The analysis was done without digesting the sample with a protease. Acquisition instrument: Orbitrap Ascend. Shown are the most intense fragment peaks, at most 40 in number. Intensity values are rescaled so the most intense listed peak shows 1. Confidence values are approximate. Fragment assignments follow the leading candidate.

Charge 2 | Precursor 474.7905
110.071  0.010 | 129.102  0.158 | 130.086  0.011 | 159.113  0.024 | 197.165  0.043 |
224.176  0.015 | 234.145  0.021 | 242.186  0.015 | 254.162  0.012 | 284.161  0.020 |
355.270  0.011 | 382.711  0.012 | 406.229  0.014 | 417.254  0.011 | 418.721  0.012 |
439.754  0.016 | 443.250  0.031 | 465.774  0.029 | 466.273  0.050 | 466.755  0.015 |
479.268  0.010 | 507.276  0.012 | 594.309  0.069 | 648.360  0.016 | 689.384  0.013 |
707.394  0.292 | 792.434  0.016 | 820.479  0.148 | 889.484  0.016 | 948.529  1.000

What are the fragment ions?
y1-H2O 129.102
y1-NH3 130.086
b2-H2O 224.176
y2 234.145
b2 242.186
b3 355.270
y4 406.229
prec-NH3^2+ 466.273
y5 507.276
y6 594.309
y7-H2O 689.384
y7 707.394
y8 820.479

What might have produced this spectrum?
{"KIISTTASK": "secure, 99%"}

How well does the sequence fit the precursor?
Theoretical m/z = 474.7898, thus error = +1.4 ppm.